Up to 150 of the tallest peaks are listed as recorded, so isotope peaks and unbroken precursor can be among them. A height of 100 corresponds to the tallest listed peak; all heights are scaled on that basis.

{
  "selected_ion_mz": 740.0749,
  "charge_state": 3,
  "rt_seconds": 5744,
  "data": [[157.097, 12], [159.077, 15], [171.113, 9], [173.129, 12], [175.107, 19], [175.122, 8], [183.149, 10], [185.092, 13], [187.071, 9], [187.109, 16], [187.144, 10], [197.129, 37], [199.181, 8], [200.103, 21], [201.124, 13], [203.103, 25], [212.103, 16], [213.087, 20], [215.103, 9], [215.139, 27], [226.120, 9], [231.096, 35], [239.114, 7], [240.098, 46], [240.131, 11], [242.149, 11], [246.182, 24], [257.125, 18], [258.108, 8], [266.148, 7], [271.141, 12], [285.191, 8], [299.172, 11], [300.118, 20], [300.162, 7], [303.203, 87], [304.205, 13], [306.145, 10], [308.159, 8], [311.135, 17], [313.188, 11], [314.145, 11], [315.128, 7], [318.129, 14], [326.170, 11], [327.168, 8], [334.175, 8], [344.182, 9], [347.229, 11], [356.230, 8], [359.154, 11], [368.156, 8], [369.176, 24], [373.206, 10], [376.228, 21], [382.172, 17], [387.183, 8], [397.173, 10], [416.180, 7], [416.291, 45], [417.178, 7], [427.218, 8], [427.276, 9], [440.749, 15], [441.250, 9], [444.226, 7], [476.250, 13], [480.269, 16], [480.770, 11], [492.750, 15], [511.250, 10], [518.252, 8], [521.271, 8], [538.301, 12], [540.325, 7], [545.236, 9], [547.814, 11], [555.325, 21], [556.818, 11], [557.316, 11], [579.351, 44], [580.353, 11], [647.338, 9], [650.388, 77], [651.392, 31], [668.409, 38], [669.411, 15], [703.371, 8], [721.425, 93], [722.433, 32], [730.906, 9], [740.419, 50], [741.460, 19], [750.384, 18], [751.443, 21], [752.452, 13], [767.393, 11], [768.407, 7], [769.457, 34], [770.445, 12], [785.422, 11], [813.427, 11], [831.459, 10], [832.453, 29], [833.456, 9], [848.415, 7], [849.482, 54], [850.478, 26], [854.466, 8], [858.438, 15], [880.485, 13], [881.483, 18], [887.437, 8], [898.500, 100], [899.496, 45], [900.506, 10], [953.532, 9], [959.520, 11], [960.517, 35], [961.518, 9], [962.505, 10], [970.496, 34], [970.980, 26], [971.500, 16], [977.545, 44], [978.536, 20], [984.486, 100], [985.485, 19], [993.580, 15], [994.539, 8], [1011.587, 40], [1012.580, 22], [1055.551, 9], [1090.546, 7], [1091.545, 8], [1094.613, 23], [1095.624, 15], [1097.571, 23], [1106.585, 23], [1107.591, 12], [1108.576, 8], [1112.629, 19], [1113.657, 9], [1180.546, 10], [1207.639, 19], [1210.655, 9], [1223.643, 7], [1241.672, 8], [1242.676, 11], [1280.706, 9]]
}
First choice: KLNAQLTELTEQQAAYIGVK
Est. probability: 99%
Competing matches: none found
Calculated monoisotopic mass: 2217.2005 Da
Mass error: +1.1 ppm
Bond coverage: 15 of 19
Source protein: Adenosylhomocysteinase (ahcY, Q1LS20)
Protein positions: 441-460
Organism: Cupriavidus metallidurans
Precursor neutral mass: 2217.203 Da
Stretches of unproven order: K1-N3, A4-Q5, V19-K20
Explained peaks: 898.50 [b8]; 721.43 [y7]; 303.20 [y3]; 650.39 [y6]; 849.48 [y8]; 240.10 [int(EQ-18)]; 899.50 [b8 M+1]; 416.29 [y4]; 579.35 [y5]; 977.55 [y9]; 1011.59 [b9]; 668.41 [b6]; 197.13 [int(LT-18)]; 960.52 [y9-17]; 231.10 [int(TE)]; 769.46 [b7]; 722.43 [y7 M+1]; 651.39 [y6 M+1]; 832.45 [y15(2+)]; 215.14 [int(LT)]; 850.48 [y8 M+1]; 203.10 [int(TE-28)]; 246.18 [y2]; 1106.59 [y10]; 1094.61 [b10-18]; 555.33 [b5]; 376.23 [b7-18(2+)]; 200.10 [int(AQ)]; 751.44 [b7-18]; 213.09 [int(TE-18)]; 1207.64 [y11]; 1112.63 [b10]; 741.46 [a7]; 257.13 [int(QQ)]; 881.48 [b8-17]; 669.41 [b6 M+1]; 440.75 [b8-18(2+)]; 993.58 [b9-18]; 1095.62 [b10-18 M+1]; 752.45 [b7-18 M+1]; 880.49 [b8-18]; 304.21 [y3 M+1]; 157.10 [int(GV)]; 538.30 [b5-17]; 271.14 [int(QAA)]; 1107.59 [y10 M+1]; 326.17 [int(LTE-18)]; 580.35 [y5 M+1]; 1242.68 [b11 M+1]; 547.81 [b10-18(2+)]; 767.39 [y14-17(2+)]; 314.15 [int(NAQ)]; 359.15 [int(TEQ)]; 556.82 [b10(2+)]; 242.15 [int(QL)]; 313.19 [int(AQL)]; 557.32 [b10(2+) M+1]; 299.17 [int(LNA)]; 187.14 [int(LT-28)]; 900.51 [b8 M+2]; 306.15 [int(AAY)]; 344.18 [int(LTE)]; 961.52 [y9-17 M+1]; 441.25 [b8-18(2+) M+1]; 171.11 [int(IG)]; 1241.67 [b11]; 356.23 [b3]; 285.19 [y3-18]; 258.11 [int(EQ)]; 334.18 [int(YIG)]

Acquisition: Sample from Cupriavidus metallidurans CH34. Sample details: medium: Tris-buffered mineral salt medium with sodium gluconate. The digest was prepared with trypsin. Spectra were acquired by HCD fragmentation; the instrument was Orbitrap Exploris 480.